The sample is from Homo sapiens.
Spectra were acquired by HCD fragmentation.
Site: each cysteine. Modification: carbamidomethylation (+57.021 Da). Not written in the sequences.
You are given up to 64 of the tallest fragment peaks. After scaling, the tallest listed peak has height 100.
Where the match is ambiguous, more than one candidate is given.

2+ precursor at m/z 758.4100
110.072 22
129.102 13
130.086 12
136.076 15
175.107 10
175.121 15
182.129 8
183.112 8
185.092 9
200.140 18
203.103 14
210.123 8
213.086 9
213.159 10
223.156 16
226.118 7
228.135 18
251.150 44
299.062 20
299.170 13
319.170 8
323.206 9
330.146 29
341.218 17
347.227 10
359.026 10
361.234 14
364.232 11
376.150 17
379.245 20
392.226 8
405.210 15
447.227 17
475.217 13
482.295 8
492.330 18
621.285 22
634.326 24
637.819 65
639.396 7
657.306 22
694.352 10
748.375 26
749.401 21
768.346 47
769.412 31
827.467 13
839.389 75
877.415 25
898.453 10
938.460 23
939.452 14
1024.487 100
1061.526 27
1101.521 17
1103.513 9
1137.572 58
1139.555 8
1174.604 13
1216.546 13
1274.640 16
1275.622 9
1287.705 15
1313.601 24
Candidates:
- KLHLFENPAFSGR, 99%
Mass error: +4.0 ppm; Matched intensity: 37%; Bonds covered: 9 of 12
Identified fragments: 175.121 y1, 319.170 y3, 634.326 y6, 748.375 y7, 877.415 y8, 1024.487 y9, 1137.572 y10, 1274.640 y11, 637.819 y11++, 694.352 y12++, 379.245 b3, 492.330 b4, 639.396 b5, 361.234 b3-H2O, 749.401 prec-H2O++, 364.232 int(LHL), 110.072 immonium H